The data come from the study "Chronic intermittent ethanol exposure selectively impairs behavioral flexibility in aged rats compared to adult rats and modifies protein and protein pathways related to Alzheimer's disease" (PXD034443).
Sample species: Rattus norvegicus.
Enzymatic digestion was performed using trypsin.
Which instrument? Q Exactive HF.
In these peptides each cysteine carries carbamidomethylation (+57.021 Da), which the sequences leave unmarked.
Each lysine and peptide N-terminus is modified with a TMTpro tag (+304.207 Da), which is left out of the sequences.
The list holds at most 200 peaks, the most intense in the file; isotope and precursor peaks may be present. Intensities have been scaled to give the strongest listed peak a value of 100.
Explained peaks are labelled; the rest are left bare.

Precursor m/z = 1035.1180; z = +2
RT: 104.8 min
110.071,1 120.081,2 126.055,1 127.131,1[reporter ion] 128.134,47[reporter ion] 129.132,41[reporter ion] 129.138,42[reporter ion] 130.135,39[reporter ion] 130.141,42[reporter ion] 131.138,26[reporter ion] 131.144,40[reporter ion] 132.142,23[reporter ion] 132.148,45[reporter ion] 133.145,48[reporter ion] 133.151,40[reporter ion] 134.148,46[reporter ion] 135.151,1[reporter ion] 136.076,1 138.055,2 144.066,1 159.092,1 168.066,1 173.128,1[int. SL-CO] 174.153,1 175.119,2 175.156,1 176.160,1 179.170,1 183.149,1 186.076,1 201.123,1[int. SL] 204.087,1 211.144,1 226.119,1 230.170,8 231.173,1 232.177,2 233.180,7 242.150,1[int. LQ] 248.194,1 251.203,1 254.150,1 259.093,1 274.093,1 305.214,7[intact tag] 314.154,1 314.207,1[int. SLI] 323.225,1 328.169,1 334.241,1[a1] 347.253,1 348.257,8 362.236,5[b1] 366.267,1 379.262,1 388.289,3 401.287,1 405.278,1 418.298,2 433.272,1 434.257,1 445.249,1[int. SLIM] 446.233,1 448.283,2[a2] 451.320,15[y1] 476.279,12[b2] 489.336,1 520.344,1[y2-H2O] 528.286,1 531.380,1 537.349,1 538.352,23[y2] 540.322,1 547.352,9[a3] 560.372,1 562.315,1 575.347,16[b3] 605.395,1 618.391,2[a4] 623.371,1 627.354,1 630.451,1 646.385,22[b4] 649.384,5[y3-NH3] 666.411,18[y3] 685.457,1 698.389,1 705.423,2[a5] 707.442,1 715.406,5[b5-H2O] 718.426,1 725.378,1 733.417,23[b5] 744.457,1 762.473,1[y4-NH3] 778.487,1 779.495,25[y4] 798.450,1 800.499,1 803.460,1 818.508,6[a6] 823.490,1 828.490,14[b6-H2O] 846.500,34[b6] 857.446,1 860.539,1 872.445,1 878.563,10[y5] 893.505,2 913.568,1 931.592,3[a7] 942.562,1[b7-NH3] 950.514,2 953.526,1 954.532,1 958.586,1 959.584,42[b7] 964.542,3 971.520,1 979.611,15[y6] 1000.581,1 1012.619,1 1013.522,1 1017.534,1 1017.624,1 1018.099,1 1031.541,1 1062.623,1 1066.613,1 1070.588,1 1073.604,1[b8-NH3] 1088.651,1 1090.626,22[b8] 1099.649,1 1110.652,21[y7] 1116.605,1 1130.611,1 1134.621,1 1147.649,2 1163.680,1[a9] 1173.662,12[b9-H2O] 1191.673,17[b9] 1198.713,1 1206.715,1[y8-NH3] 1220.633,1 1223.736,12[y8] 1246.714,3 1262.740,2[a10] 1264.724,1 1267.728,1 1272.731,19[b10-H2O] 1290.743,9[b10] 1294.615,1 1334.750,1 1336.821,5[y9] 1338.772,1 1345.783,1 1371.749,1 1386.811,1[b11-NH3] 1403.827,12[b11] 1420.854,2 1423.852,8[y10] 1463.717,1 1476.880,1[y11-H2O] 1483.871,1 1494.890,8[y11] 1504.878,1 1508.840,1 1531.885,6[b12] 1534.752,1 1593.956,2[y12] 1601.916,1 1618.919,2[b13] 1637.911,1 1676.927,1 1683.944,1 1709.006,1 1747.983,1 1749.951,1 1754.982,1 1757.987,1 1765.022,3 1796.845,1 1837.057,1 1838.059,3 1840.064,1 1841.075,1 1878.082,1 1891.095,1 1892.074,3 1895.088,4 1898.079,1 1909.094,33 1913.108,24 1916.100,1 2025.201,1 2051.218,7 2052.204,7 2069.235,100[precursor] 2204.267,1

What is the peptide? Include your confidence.
GNVASLIMTVLQSK
Posterior probability: 0.99

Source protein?
Plexin-A4 (Plxna4, D3ZES7), residues 1383 to 1396; it is shared, with other genes numbering 1.

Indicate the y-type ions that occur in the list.
y1, y2, y3, y4, y5, y6, y7, y8, y9, y10, y11 and y12.